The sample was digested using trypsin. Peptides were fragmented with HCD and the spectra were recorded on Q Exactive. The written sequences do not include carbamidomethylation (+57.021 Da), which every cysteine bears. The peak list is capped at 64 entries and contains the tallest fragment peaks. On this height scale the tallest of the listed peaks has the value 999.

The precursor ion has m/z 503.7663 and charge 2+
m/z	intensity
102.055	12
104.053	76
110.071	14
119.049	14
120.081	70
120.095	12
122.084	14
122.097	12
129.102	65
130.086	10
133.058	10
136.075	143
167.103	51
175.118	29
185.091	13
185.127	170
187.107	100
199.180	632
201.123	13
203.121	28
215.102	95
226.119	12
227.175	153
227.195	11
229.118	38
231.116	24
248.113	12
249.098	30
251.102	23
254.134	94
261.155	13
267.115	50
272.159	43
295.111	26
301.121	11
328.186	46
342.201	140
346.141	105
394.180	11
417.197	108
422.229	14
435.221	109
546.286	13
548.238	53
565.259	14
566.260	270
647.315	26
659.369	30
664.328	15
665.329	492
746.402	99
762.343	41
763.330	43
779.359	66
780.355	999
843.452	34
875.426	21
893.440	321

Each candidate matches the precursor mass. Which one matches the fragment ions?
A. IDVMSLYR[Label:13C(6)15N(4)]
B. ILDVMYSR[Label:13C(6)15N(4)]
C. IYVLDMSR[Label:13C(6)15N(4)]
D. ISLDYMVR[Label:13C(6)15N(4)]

Candidate B.

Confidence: 0.99
Peak annotations: 104.053 immonium M; 136.075 immonium Y; 185.127 y1; 187.107 internal DV-CO; 199.180 a2; 201.123 internal LD-CO; 203.121 internal VM-CO; 215.102 internal DV; 227.175 b2; 229.118 internal LD; 231.116 internal VM; 251.102 internal YS; 267.115 internal MY-CO; 272.159 y2; 295.111 internal MY; 328.186 internal LDV; 342.201 b3; 346.141 internal DVM; 394.180 internal VMY; 435.221 y3; 566.260 y4; 647.315 y5-H2O; 665.329 y5; 762.343 y6-H2O; 763.330 y6-NH3; 780.355 y6; 875.426 y7-H2O; 893.440 y7